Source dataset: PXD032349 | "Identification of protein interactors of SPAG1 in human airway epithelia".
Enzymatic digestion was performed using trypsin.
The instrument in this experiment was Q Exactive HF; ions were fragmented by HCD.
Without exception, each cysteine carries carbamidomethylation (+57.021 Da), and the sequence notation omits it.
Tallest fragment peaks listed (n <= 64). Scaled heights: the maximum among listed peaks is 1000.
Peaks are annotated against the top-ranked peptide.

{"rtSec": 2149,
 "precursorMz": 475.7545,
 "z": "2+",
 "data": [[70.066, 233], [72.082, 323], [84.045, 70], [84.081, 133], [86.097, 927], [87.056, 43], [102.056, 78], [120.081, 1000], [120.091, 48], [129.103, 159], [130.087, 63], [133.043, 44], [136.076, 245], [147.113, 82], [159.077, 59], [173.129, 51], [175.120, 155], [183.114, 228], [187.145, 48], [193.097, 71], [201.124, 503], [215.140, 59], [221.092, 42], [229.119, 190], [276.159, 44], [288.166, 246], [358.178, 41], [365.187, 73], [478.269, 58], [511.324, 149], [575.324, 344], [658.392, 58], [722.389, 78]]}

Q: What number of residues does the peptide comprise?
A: 8 residues in total.

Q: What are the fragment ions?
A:
y1: 147.11
y3: 365.19
y4: 478.27
y5: 575.32
y5^2+: 288.17
y6: 722.39
b2: 229.12
y1-H2O: 129.10
y1-NH3: 130.09
y5-CH4SO: 511.32
y6-CH4SO: 658.39
b3-H2O: 358.18
a1: 102.06
a2: 201.12
P immonium: 70.07
V immonium: 72.08
E-H2O immonium: 84.05
K-NH3 immonium: 84.08
L/I immonium: 86.10
F immonium: 120.08

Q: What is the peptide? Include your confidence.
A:
- EVFPIM[+15.9949]AK	confident

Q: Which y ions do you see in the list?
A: y1, y3, y4, y5 and y6.

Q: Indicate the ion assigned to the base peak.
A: m/z 120.081 is due to F immonium, that is, the immonium ion of phenylalanine.